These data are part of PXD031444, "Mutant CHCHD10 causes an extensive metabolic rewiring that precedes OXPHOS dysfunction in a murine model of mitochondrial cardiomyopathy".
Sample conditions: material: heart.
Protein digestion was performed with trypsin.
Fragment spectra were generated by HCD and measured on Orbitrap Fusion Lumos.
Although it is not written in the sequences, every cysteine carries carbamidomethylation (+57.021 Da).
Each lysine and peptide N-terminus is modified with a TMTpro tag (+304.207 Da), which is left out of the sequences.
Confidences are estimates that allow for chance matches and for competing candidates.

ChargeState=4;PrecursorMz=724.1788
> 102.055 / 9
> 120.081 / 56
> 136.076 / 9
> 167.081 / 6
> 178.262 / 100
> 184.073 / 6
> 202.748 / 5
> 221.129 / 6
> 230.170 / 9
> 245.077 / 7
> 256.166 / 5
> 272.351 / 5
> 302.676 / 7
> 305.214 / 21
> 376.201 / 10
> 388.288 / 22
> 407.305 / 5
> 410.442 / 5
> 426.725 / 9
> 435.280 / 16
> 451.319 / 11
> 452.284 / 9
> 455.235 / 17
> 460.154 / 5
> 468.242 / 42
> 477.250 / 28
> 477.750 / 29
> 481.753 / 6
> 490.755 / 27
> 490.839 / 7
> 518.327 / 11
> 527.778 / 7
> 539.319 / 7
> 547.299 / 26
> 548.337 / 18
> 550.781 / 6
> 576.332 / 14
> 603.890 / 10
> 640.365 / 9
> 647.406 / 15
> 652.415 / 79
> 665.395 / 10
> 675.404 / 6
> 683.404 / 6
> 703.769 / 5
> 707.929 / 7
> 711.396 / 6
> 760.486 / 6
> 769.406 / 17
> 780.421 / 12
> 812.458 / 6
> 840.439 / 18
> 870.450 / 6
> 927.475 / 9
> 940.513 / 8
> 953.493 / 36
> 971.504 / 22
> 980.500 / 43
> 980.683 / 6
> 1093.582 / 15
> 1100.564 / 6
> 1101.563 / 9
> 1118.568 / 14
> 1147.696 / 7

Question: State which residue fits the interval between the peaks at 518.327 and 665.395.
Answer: Between the peaks lies a gap of 147.068, matching phenylalanine (F), for which the residue mass is 147.068.

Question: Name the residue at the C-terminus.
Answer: K = lysine.

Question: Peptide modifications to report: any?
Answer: No modifications to list.

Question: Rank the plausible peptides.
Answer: NVFDEAILAALEPPEPKK
Match probability: 0.99
Other candidates: n/a

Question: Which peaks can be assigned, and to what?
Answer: y6^2 at 652.415, immonium F at 120.081, b6 at 980.500, cleaved tag at 305.214, y6^3 at 435.280, b7 at 1093.582, b4 at 780.421, y1 at 451.319, b2 at 518.327, y5^2 at 603.890, b3 at 665.395, immonium E at 102.055, y7-H2O^2 at 707.929, y3^2 at 490.839, y3 at 980.683, int. LAA at 256.166

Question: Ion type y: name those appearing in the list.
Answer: y1, y3, y5 and y6.